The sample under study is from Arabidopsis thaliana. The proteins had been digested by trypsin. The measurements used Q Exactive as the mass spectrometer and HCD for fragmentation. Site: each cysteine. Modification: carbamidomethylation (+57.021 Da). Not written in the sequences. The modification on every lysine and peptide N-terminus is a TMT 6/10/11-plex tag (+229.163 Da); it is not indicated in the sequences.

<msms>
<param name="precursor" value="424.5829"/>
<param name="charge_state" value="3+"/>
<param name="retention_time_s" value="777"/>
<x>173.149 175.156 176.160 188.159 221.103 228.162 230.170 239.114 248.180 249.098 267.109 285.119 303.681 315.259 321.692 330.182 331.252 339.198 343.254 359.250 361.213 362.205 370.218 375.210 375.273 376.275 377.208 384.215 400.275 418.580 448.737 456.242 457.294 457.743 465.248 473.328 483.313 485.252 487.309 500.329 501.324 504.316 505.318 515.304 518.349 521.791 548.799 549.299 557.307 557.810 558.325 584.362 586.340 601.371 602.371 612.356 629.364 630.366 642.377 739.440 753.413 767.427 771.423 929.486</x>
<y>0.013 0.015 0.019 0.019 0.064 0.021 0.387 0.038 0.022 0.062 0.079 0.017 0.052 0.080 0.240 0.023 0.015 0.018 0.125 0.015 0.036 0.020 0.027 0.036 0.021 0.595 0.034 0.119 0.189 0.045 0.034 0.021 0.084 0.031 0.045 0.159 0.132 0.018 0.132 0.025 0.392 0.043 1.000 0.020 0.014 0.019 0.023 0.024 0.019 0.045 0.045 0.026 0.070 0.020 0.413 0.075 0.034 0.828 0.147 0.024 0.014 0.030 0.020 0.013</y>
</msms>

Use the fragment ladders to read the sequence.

Precursor: m/z 424.5829; charge: 3+; neutral mass: 1270.727 Da.

y ladder from the C-terminus, baseline water + proton = 19.018:
y1 376.275: +357.257 = K(+229.16)
y2 505.318: +129.043 = E
y3 642.377: +137.059 = H
y4 771.423: +129.046 = E
y6 929.486: +158.063 = a gap that fits A + S, or G + T (order open)
From the final y ion to the whole peptide (MH+): 342.25 = L/I with the terminal +229.16

We read the b series from the N-terminus, starting from a proton (1.007):
b1 343.254: +342.247 = L/I with the terminal +229.16
b2 400.275: +57.021 = G
b3 501.324: +101.049 = T
b4 630.366: +129.042 = E
b5 767.427: +137.061 = H
From the last b ion to the whole peptide (MH+, less water): 486.30 = a gap that fits E + K(+229.16) (order open)

IGTEHEK is the matched peptide, and its calculated mass is 1270.729 Da. The mass differences alone cannot distinguish L from I.

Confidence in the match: 99%
Marked peaks: cleaved tag (230.170), int(EH-CO) (239.114), int(EH-H2O) (249.098), int(EH) (267.109), a1 (315.259), y3^2 (321.692), b1 (343.254), y1-NH3 (359.250), b5-H2O^2 (375.210), y1 (376.275), y4-H2O^2 (377.208), b5^2 (384.215), b2 (400.275), parent-H2O^3 (418.580), b6^2 (448.737), y6-H2O^2 (456.242), y6^2 (465.248), a3 (473.328), b3-H2O (483.313), y2-H2O (487.309), b3 (501.324), y2 (505.318), a4 (602.371), b4-H2O (612.356), b4 (630.366), y3 (642.377), y4-H2O (753.413), b5 (767.427), y4 (771.423), y6 (929.486)